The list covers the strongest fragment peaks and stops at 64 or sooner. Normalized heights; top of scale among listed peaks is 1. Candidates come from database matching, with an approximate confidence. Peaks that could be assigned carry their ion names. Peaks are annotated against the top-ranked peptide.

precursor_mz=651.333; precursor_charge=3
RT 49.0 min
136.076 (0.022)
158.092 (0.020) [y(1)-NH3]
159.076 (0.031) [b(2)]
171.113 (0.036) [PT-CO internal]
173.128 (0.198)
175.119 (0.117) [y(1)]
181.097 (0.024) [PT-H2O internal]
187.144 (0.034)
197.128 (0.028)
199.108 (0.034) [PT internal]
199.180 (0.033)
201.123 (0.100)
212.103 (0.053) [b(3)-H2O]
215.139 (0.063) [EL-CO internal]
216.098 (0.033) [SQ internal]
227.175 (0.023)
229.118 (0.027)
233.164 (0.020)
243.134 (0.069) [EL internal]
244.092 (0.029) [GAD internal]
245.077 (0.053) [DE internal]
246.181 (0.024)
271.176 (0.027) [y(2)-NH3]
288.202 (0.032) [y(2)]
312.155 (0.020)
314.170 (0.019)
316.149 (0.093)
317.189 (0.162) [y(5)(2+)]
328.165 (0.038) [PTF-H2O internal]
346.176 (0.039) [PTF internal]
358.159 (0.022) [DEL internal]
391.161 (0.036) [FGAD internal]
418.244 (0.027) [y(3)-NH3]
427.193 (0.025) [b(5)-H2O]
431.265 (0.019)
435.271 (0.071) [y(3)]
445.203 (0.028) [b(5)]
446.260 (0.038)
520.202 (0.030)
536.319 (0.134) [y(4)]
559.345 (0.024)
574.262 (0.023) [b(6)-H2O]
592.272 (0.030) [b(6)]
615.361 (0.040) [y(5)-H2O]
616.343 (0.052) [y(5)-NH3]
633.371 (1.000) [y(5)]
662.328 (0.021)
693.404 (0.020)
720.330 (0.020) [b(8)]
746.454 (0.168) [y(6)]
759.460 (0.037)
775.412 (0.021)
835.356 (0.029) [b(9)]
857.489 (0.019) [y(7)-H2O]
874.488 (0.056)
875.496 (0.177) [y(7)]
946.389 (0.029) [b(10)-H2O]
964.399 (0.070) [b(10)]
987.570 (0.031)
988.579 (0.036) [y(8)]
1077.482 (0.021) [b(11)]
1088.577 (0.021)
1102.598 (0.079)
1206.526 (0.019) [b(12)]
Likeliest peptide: ASASQFGADELEIPTFLR
Confidence: high, 99%
Other candidates: none
Modifications: none | Theoretical neutral mass: 1950.9687 Da | Intensity explained: 74% | Source protein: Cell division protein FtsZ (ftsZ, A3DCK4) | Residues: 354-371 | Species: Acetivibrio thermocellus
Looks chimeric with: SLDLDSIIAEVK, charge 2, m/z 651.86; its peaks: b(2) (201.123); y(2) (246.181); b(3) (316.149); y(4) (446.260); y(5) (559.345); y(7) (759.460); y(8) (874.488); y(9) (987.570); y(10) (1102.598)

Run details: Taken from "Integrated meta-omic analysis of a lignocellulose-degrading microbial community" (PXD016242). Cells separated from substrate by centrifugation, bead-beating lysis, SDS-PAGE with each lane cut into 16 slices, in-gel trypsin digestion, C18 desalting; nanoLC-MS/MS on Q Exactive, 90 min gradient, data-dependent top-10, label-free quantification. The sample: organism: SEM1b microbial consortium (Ruminiclostridium thermocellum, Coprothermobacter proteolyticus, Methanothermobacter thermautotrophicus and others); material: cells from culture; medium: spruce cellulose medium; time: 13 h. Peptides were generated by digestion with trypsin. Instrument: Q Exactive, HCD.